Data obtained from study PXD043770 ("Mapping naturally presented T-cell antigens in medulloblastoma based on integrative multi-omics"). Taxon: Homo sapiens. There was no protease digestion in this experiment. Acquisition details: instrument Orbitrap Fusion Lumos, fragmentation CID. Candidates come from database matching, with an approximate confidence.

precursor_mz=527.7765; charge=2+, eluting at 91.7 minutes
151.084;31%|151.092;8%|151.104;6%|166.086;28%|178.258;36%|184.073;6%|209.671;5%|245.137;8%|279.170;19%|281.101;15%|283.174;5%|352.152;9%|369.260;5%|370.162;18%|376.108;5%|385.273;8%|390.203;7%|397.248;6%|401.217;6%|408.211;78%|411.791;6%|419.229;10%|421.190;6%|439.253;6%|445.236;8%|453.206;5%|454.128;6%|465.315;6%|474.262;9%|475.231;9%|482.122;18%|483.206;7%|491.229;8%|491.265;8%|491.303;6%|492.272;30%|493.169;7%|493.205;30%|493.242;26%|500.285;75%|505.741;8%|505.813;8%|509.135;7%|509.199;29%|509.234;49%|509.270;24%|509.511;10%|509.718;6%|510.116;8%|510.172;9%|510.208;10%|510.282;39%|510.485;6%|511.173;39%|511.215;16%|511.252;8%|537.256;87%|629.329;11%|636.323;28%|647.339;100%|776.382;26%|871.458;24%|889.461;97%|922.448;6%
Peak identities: y1 +F = 166.086 | y2 +L = 279.170 | y3 +E = 408.211 | y4 +E = 537.256 | y5 +V = 636.323 | b4 = 419.229 | b6 +VE = 647.339 | b7 +E = 776.382 | b8 +L = 889.461 | y3-H2O = 390.203 | b4-H2O = 401.217 | b5-H2O = 500.285 | b6-H2O = 629.329 | b8-H2O = 871.458
Leading candidate: FATVVEELF
Conf.: firm, 99%
Formula: C51H75N9O15
Calculated monoisotopic mass: 1053.5383 Da
Bond coverage: 5 of 8
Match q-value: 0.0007
Protein: Apoptosis regulator Bcl-2 (BCL2, P10415)
Residues: 130-138
Observed mass: 1053.538 Da
Stretches of unproven order: F1-V4